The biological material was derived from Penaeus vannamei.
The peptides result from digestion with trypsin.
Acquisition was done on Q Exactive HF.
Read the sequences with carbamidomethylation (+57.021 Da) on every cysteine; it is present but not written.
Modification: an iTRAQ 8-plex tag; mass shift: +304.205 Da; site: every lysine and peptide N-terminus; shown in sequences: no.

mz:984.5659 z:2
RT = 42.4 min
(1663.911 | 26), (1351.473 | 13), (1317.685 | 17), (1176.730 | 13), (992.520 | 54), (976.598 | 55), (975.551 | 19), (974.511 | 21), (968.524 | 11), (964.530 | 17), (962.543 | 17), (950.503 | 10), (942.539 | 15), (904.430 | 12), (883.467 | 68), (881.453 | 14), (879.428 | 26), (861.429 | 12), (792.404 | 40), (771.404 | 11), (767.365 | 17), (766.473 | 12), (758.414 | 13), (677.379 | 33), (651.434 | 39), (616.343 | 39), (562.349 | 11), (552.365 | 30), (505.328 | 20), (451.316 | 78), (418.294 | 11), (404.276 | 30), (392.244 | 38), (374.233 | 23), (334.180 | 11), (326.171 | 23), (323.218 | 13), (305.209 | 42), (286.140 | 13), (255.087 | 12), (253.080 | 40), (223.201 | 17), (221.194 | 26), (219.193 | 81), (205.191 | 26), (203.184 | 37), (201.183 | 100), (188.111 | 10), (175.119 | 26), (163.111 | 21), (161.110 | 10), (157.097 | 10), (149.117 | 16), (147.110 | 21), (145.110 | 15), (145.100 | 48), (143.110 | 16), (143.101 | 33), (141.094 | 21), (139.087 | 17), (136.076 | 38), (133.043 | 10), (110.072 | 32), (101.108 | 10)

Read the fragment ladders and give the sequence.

For precursor m/z 984.5659 and charge 2+: neutral mass 1967.117 Da.

y ions read from the C-terminal end; the starting point is water plus a proton (19.018):
y1 451.316: +432.298 = K(+304.21)
y2 552.365: +101.049 = T
y3 651.434: +99.069 = V
y(n) 976.598: +325.164 = an unresolved gap
Step from the last y ion to MH+: 991.53 = an unresolved gap

b ions in order from the N-terminus, measured from a proton (1.007):
b1 392.244: +391.237 = S with the terminal +304.21
b2 505.328: +113.084 = L/I
b3 562.349: +57.021 = G
b4 677.379: +115.030 = D
b5 792.404: +115.025 = D
b6 879.428: +87.024 = S
b7 992.520: +113.092 = L/I
b(n) 1317.685: +325.165 = an unresolved gap
From the final b ion to the whole peptide (MH+ minus water): 632.43 = an unresolved gap

Combined: SLGDDSL<325.165>VTK. These steps give only the mass of each gap. Leu and Ile weigh the same, so both are written L.

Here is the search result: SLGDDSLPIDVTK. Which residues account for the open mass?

Gap 325.165 -> PID (325.164)
Its calculated mass is 1967.104 Da, and the precursor gives 1967.117.

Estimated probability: 90%
Matched peaks: 451.32 [y1], 976.60 [y6], 992.52 [b7], 792.40 [b5], 651.43 [y3], 392.24 [b1], 677.38 [b4], 552.37 [y2], 879.43 [b6], 326.17 [internal PID], 974.51 [b7-18], 505.33 [b2], 975.55 [prec-18^2], 964.53 [a7], 1317.69 [b10], 286.14 [internal LGD], 861.43 [b6-18], 562.35 [b3]